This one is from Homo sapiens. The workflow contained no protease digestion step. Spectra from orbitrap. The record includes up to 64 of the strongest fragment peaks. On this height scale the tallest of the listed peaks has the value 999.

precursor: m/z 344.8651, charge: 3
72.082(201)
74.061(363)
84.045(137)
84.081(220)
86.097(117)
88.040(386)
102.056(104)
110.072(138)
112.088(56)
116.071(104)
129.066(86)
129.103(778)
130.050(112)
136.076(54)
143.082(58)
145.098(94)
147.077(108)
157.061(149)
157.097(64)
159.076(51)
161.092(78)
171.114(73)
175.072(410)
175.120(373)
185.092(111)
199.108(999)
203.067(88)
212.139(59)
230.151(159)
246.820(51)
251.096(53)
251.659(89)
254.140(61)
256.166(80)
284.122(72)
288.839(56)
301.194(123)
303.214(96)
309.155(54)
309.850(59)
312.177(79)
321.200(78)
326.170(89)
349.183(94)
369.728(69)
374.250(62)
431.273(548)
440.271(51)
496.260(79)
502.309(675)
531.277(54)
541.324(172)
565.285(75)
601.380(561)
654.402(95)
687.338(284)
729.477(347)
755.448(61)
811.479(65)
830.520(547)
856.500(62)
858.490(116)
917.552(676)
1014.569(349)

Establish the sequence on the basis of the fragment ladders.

The precursor, m/z 344.8651 with charge state 3+, has neutral mass 1031.573 Da.

y-ion series, C-terminus onward, starting at 19.018 (water plus a proton):
y1 175.120: +156.102 = R
y2 303.214: +128.094 = K
y3 374.250: +71.036 = A
y4 431.273: +57.023 = G
y5 502.309: +71.036 = A
y6 601.380: +99.071 = V
y7 729.477: +128.097 = K
y8 830.520: +101.043 = T
y9 917.552: +87.032 = S
Subtract the last y ion from the whole peptide (MH+): 115.03 = D

Start at 1.007 (a proton) and follow the b series from the N-terminus:
b2 203.067: +202.060 = a gap that fits A + M, or C + V, or D + S (order open)
b? 531.277: +328.210 = a gap, left open

Matched to DSTKVAGAKR, 1031.572 Da calc.

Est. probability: 99%
Annotated peaks: 175.120 -> y1 +R, 303.214 -> y2 +K, 374.250 -> y3 +A, 431.273 -> y4 +G, 502.309 -> y5 +A, 251.659 -> y5^2, 601.380 -> y6 +V, 301.194 -> y6^2, 729.477 -> y7 +K, 830.520 -> y8 +T, 917.552 -> y9 +S, 203.067 -> b2 +DS, 531.277 -> b5 +TKV, 88.040 -> a1, 175.072 -> a2, 129.066 -> AG internal, 171.114 -> VA internal, 212.139 -> TK-H2O internal, 230.151 -> TK internal, 72.082 -> imm. V, 74.061 -> imm. T, 84.081 -> imm. K-NH3, 112.088 -> imm. R-NH3